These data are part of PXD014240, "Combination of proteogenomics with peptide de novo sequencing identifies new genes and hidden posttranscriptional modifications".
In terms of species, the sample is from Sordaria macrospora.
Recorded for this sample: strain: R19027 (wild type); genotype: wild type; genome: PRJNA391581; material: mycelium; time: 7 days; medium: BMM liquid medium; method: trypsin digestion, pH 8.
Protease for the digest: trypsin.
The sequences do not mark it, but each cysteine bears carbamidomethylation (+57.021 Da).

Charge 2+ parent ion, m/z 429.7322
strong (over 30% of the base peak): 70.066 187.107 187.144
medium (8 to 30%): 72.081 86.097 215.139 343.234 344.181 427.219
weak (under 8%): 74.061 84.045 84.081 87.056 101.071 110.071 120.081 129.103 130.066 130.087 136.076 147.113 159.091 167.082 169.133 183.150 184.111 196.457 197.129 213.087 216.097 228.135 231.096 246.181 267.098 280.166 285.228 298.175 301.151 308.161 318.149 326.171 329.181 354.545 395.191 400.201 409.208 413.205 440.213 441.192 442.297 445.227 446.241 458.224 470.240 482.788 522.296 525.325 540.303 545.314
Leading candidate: TIETLNPA
Confidence: probable
Molecular formula: C37H63N9O14 | Intensity explained: 73% | Protein's organism: Sordaria macrospora | Neutral mass: 857.450 Da | Order not shown by the fragments: T1-I2, P7-A8
Ion assignments:
* 187.11 = y2+
* 187.14 = a2+
* 70.07 = immonium P
* 215.14 = b2+
* 86.10 = immonium L/I
* 427.22 = b4-H2O+
* 344.18 = b3+
* 87.06 = immonium N
* 326.17 = b3-H2O+
* 445.23 = b4+
* 197.13 = b2-H2O+
* 231.10 = internal ET
* 213.09 = internal ET-H2O
* 228.14 = internal LN
* 540.30 = b5-H2O+
* 329.18 = internal TLN
* 74.06 = a1+
* 301.15 = y3+
* 84.05 = immonium E-H2O
* 458.22 = internal ETLN